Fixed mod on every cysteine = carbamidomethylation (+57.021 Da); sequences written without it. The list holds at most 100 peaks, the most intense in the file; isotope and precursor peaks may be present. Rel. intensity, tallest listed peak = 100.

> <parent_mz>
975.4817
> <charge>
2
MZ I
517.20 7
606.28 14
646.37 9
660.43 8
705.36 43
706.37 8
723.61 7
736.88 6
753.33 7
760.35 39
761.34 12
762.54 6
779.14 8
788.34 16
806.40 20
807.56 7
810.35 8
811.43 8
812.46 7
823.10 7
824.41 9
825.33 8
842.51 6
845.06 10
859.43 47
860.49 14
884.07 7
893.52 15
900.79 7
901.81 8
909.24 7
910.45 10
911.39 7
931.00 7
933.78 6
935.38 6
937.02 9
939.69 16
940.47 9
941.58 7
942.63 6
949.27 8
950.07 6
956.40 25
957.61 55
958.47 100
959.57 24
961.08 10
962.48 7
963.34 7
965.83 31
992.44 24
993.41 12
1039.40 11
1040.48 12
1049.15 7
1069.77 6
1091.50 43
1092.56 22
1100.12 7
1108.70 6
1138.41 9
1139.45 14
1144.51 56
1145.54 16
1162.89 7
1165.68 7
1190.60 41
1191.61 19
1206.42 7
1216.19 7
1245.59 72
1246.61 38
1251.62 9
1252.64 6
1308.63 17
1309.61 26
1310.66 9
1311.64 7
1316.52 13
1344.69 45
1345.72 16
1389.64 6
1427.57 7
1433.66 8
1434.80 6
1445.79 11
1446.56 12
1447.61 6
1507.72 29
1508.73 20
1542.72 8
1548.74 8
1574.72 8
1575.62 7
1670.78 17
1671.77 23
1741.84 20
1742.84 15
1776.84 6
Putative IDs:
#1 AHAYYVTWVVNEDQVR [firm]
Modifications: none; Molecular formula: C89H128N24O26; Precursor error: +2.9 ppm; Matched intensity: 57%; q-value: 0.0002; Taxon: Ceratopteris richardii; Observed mass: 1948.949 Da
Peak annotations:
517.20 → y4
606.28 → b5
646.37 → y5
705.36 → b6
706.37 → b6 M+1
760.35 → y6
761.34 → y6 M+1
788.34 → b7-H2O
806.40 → b7
807.56 → b7 M+1
859.43 → y7
860.49 → y7 M+1
958.47 → y8
959.57 → y8 M+1
992.44 → b8
993.41 → b8 M+1
1091.50 → b9
1092.56 → b9 M+1
1144.51 → y9
1145.54 → y9 M+1
1190.60 → b10
1191.61 → b10 M+1
1245.59 → y10
1246.61 → y10 M+1
1344.69 → y11
1345.72 → y11 M+1
1433.66 → b12
1434.80 → b12 M+1
1507.72 → y12
1508.73 → y12 M+1
1548.74 → b13
1670.78 → y13
1741.84 → y14
1742.84 → y14 M+1

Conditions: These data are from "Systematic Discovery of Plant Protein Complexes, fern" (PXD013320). This one is from Ceratopteris richardii. Recorded for this sample: run type: fraction series; material: frond extract; extract: native extract, size exclusion chromatography. Proteins were cut into peptides with trypsin. Spectrometer: Orbitrap Fusion. Expect fragment mass errors of up to 0.5 m/z.